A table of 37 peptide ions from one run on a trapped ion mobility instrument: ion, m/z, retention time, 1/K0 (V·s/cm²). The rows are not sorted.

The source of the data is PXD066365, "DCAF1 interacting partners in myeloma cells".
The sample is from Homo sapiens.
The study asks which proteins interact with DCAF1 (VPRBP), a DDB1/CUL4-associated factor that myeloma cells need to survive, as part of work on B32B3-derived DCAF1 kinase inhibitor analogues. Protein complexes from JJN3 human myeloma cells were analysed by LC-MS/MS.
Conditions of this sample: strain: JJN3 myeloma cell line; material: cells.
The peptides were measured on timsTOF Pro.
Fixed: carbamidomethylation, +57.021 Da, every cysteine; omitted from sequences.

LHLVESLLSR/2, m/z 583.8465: 73.4 min, 1/K0 0.915
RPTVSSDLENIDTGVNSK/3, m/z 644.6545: 59.3 min, 1/K0 0.818
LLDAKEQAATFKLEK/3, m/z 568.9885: 58.5 min, 1/K0 0.879
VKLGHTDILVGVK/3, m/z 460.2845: 56.6 min, 1/K0 0.761
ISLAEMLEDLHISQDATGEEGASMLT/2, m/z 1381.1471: 114.3 min, 1/K0 1.402
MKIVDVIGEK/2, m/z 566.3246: 59.8 min, 1/K0 0.883
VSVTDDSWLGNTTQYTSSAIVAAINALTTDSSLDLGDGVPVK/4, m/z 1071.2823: 119.0 min, 1/K0 1.198
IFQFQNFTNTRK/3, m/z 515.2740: 67.9 min, 1/K0 0.780
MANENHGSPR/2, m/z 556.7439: 13.4 min, 1/K0 0.871
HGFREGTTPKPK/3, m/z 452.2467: 11.2 min, 1/K0 0.764
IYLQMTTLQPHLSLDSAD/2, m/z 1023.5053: 99.0 min, 1/K0 1.169
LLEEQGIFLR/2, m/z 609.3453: 82.8 min, 1/K0 0.911
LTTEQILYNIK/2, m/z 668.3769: 83.4 min, 1/K0 0.959
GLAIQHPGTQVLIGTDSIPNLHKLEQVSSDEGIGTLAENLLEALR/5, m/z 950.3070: 113.9 min, 1/K0 1.102
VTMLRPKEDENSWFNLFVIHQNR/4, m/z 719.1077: 94.6 min, 1/K0 0.926
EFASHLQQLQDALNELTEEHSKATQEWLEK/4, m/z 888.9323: 104.0 min, 1/K0 1.012
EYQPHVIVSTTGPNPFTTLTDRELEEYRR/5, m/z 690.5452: 91.5 min, 1/K0 0.961
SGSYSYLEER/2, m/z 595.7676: 48.7 min, 1/K0 0.884
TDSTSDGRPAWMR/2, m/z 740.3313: 46.5 min, 1/K0 0.956
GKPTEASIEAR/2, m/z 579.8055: 14.0 min, 1/K0 0.863
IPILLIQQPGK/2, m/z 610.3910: 85.2 min, 1/K0 0.911
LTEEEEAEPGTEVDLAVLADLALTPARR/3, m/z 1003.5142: 109.4 min, 1/K0 1.176
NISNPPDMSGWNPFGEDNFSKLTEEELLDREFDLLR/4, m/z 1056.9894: 112.4 min, 1/K0 0.992
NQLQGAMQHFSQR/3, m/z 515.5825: 54.1 min, 1/K0 0.797
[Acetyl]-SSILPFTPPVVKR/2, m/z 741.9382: 95.3 min, 1/K0 1.005
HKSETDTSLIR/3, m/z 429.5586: 13.9 min, 1/K0 0.749
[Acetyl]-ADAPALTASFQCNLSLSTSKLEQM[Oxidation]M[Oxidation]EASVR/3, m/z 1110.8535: 67.9 min, 1/K0 1.077
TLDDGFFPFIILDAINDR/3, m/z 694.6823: 118.9 min, 1/K0 0.871
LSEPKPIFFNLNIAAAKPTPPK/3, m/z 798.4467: 89.9 min, 1/K0 1.067
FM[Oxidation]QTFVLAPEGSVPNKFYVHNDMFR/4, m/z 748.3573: 93.7 min, 1/K0 0.994
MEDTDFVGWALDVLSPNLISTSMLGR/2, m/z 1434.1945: 118.9 min, 1/K0 1.407
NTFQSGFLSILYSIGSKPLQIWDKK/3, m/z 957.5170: 114.5 min, 1/K0 1.142
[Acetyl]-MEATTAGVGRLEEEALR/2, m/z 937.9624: 94.4 min, 1/K0 1.182
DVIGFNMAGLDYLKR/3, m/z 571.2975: 97.6 min, 1/K0 0.866
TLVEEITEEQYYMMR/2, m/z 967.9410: 99.8 min, 1/K0 1.143
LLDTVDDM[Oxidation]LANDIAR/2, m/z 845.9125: 89.5 min, 1/K0 1.058
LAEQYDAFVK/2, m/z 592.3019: 64.2 min, 1/K0 0.880